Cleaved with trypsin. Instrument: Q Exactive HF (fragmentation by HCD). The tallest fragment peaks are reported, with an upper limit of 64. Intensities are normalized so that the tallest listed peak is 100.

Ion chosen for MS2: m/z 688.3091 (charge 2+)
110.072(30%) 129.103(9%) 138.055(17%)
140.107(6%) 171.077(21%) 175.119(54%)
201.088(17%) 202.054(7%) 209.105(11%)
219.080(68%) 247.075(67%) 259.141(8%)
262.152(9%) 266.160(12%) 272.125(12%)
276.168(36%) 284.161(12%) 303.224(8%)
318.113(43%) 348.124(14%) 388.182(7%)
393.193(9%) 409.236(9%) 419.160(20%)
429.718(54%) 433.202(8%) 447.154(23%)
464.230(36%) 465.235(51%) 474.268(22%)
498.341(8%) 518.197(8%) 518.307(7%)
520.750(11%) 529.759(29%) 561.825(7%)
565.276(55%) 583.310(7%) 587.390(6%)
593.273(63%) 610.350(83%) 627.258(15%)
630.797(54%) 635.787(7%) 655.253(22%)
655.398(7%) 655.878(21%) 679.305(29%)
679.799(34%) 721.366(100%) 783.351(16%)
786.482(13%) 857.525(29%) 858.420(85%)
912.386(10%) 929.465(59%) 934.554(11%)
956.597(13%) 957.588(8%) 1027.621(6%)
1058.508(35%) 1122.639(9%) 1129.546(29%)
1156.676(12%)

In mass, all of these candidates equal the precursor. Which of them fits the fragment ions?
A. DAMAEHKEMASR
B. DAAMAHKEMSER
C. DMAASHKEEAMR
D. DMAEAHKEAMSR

Best fit: D

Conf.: 99%
Peak assignments:
imm H 110.072
y1 175.119
internal AE 201.088
internal AH 209.105
a2 219.080
b2 247.075
y2 262.152
internal HK 266.160
internal AEA 272.125
b3 318.113
y3 393.193
a4 419.160
y7²⁺ 429.718
b4 447.154
y4 464.230
y8²⁺ 465.235
b5 518.197
y9-H2O²⁺ 520.750
y9²⁺ 529.759
y10²⁺ 565.276
y5 593.273
a6 627.258
y11²⁺ 630.797
b6 655.253
precursor-H2O²⁺ 679.305
precursor-NH3²⁺ 679.799
y6 721.366
b7 783.351
y7 858.420
b8 912.386
y8 929.465
y9 1058.508
y10 1129.546